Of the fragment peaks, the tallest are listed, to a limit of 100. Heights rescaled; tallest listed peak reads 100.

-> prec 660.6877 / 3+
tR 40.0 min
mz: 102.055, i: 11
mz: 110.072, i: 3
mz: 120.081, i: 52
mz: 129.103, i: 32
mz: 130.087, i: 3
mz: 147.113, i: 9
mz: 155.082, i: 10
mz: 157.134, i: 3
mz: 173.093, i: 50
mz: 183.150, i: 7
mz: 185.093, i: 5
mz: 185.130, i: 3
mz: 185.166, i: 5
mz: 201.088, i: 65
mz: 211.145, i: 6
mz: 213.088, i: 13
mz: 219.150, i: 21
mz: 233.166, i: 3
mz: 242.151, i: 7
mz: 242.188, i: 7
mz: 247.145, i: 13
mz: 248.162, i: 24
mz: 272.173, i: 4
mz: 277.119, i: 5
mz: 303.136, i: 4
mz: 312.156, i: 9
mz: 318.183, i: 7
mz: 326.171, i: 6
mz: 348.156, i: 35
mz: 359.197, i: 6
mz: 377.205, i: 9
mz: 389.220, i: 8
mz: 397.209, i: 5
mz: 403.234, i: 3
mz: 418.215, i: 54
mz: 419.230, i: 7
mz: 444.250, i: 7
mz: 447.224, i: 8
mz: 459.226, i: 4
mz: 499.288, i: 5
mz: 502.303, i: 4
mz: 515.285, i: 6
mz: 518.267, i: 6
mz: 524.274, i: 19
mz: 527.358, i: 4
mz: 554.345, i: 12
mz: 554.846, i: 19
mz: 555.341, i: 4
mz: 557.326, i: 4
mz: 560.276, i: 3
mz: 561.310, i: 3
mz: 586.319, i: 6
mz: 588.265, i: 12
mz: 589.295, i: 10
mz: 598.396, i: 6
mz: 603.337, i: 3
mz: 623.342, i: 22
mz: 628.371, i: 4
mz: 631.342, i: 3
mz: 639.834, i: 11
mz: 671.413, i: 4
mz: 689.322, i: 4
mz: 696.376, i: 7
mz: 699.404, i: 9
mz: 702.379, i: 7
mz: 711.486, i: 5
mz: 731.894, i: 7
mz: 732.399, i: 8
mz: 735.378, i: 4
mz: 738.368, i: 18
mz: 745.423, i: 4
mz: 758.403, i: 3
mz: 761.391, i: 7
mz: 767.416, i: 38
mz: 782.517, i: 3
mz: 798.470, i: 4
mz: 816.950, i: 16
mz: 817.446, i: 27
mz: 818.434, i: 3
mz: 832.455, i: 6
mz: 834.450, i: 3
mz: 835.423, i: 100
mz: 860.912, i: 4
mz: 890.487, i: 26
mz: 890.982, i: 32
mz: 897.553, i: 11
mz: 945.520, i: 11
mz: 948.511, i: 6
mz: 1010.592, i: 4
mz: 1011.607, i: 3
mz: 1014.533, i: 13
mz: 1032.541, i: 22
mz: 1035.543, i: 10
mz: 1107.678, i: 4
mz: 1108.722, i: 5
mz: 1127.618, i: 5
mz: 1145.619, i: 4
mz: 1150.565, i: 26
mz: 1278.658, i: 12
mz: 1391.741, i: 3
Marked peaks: 835.423 is y7+, 201.088 is b2+, 418.215 is y7++, 120.081 is immonium F, 173.093 is a2+, 767.416 is y14++, 348.156 is b3+, 890.982 is y16++ iso1, 129.103 is y1-H2O+, 817.446 is y15++ iso1, 890.487 is y16++, 1150.565 is y10+, 248.162 is y2+, 1032.541 is b10+, 623.342 is y5+, 219.150 is int(FV-CO), 524.274 is y4+, 738.368 is y6+, 816.950 is y15++, 213.088 is int(PD), 1014.533 is b10-H2O+, 247.145 is int(FV), 1278.658 is y11+, 588.265 is int(PDVFE), 102.055 is immonium E, 639.834 is y11++, 1035.543 is y9+, 589.295 is b6+, 147.113 is y1+, 312.156 is int(PDV), 377.205 is y3+, 389.220 is int(FVAA), 447.224 is b4+, 732.399 is y13++ iso1, 183.150 is int(LP-CO), 318.183 is int(FVA), 696.376 is y12++, 419.230 is a4+, 702.379 is b7+, 242.151 is int(VAA), 242.188 is int(LK), 731.894 is y13++, 444.250 is int(LKDS), 948.511 is y8+, 211.145 is int(LP), 326.171 is int(LPD), 518.267 is b5+, 359.197 is y3-H2O+, 277.119 is int(EF), 1127.618 is b11-H2O+, 185.093 is int(PD-CO), 1145.619 is b11+, 459.226 is int(PDVF), 130.087 is y1-NH3+, 185.130 is int(AL), 1391.741 is y12+, 758.403 is y14-H2O++, 157.134 is int(AL-CO)
Best match: AEFVAALKDSLPDVFETK (confidence 99%)
PTMs: none | Formula: C91H142N20O29 | Calculated monoisotopic mass: 1979.0252 Da | Precursor error: +8.1 ppm | Bond coverage: 16 of 17 | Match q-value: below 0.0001 | From protein: DNA-binding protein HU (hup-4, Q725K7) | Position in protein: 5-22 | Species: Nitratidesulfovibrio vulgaris | Observed mass: 1979.041 Da

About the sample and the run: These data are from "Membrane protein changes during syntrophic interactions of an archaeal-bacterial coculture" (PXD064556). The study covers Nitratidesulfovibrio vulgaris str. Hildenborough and Methanococcus maripaludis S2. Sample conditions: material: whole cells; medium: CCMA medium, anaerobic, 37 °C; time: stationary phase. Protease for the digest: trypsin. Mass spectrometer Orbitrap Exploris 480, fragmentation HCD.